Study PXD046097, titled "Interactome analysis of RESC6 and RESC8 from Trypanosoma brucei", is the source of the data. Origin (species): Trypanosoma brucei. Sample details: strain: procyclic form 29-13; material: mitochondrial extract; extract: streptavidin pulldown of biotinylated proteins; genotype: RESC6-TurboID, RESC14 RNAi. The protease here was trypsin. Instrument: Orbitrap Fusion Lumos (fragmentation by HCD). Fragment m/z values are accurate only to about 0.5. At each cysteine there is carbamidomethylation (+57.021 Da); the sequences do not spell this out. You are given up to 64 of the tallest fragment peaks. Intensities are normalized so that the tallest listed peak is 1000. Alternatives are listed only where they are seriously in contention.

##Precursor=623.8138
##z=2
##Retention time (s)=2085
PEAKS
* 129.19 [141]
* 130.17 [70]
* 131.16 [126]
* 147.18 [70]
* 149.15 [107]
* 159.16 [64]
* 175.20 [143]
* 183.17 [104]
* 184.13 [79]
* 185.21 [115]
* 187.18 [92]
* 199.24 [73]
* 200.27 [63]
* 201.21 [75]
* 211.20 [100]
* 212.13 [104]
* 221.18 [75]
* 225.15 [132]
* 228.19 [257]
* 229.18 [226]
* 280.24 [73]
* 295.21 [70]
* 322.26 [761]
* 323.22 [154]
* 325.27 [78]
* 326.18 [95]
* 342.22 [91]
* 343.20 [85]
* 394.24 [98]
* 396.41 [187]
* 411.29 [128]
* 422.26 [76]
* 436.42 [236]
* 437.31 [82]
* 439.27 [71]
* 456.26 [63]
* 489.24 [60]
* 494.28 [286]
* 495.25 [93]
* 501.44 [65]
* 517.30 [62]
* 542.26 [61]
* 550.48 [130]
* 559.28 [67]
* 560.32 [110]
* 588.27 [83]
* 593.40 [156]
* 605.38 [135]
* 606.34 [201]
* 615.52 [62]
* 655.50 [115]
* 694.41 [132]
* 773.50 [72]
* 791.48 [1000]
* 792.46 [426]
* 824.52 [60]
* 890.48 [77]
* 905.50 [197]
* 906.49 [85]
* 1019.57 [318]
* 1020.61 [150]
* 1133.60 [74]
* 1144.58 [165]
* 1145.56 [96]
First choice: INNNPTVGDFR (0.99)
Modified residues: none; Monoisotopic mass: 1245.6102 Da; Matched intensity: 54%; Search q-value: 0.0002; From protein: Cytochrome c oxidase subunit 10, putative (Tb11.01.4702, Q382M2); Neutral mass: 1245.613 Da; Order not shown by the fragments: none
Labelled peaks:
175.20,y1
322.26,y2
437.31,y3
494.28,y4
593.40,y5
694.41,y6
791.48,y7
396.41,y7++
905.50,y8
1019.57,y9
1133.60,y10
228.19,b2
342.22,b3
456.26,b4
773.50,y7-H2O
501.44,y9-H2O++
211.20,b2-NH3
325.27,b3-NH3
439.27,b4-NH3
495.25,y4 13C
792.46,y7 13C
906.49,y8 13C
1020.61,y9 13C